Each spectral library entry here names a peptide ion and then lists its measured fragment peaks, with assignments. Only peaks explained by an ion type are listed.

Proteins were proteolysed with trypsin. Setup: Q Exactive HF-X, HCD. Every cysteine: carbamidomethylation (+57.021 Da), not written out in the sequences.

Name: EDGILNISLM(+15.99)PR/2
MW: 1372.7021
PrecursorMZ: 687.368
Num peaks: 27
143.120 27 internal GI-CO
171.115 28 internal GI
175.121 11 y1
200.142 10 internal LN-CO
227.069 25 b2-H2O
228.137 18 internal LN
245.079 11 b2
255.148 10 y2-NH3
272.175 73 y2
284.091 17 b3-H2O
286.142 17 internal DGI
302.102 73 b3
387.192 42 a4
397.176 32 b4-H2O
415.187 32 b4
419.211 15 y3
510.264 10 b5-H2O
532.298 18 y4
555.333 34 y5-CH4SO
619.332 100 y5
625.288 10 b6-NH3
668.421 17 y6-CH4SO
732.416 59 y6
782.463 45 y7-CH4SO
846.462 86 y7
895.548 44 y8-CH4SO
959.547 79 y8
Chance of being right: 0.99

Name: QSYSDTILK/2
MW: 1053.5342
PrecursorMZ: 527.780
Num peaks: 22
101.073 12 a1
129.104 57 y1-H2O
130.088 48 y1-NH3
136.078 100 immonium Y
147.115 75 y1
188.106 9 a2
198.090 11 b2-H2O
199.073 8 b2-NH3
216.101 7 b2
260.200 34 y2
373.286 8 y3
449.172 7 b4-NH3
474.335 19 y4
518.776 52 prec-H2O^2
563.216 11 b5-H2O
589.364 19 y5
664.262 15 b6-H2O
676.396 52 y6
777.357 7 b7-H2O
839.462 21 y7
890.443 9 b8-H2O
926.494 10 y8
Chance of being right: 0.99

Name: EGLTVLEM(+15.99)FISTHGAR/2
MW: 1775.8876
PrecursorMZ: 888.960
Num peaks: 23
120.082 65 immonium F
175.121 88 y1
187.074 29 b2
300.160 94 b3
303.182 43 y3
383.197 67 b4-H2O
401.209 40 b4
440.243 31 y4
482.267 70 b5-H2O
541.291 39 y5
628.323 100 y6
639.325 29 y11^2
739.383 32 y13^2
741.409 34 y7
856.960 43 prec-CH4SO^2
871.433 49 b8-H2O
879.962 50 prec-H2O^2
880.452 38 prec-NH3^2
1035.512 45 y9
1149.599 75 b10
1164.558 72 y10
1213.653 62 y11-CH4SO
1277.651 81 y11
Chance of being right: 0.99

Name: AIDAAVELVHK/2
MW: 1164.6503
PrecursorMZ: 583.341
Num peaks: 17
110.073 18 immonium H
129.104 51 y1-H2O
130.088 12 y1-NH3
147.115 28 y1
157.136 100 a2
185.131 35 b2
258.112 39 internal DAA
266.165 11 y2-H2O
284.176 25 y2
300.159 34 b3
343.203 18 a4
371.197 13 b4
625.379 14 y5
724.445 22 y6
866.522 15 y8
964.528 21 y9-NH3
981.548 48 y9
Chance of being right: 0.99

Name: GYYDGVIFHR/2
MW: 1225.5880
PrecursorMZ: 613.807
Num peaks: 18
120.083 54 immonium F
136.078 100 immonium Y
175.121 12 y1
193.100 46 a2
221.095 11 b2
251.107 3 internal YD-CO
279.101 5 internal YD
312.183 7 y2
336.124 5 internal YDG
364.718 4 y6^2
422.230 3 y7^2
459.254 18 y3
503.765 5 y8^2
572.338 28 y4
671.405 6 y5
728.430 31 y6
843.459 29 y7
1006.525 20 y8
Chance of being right: 0.99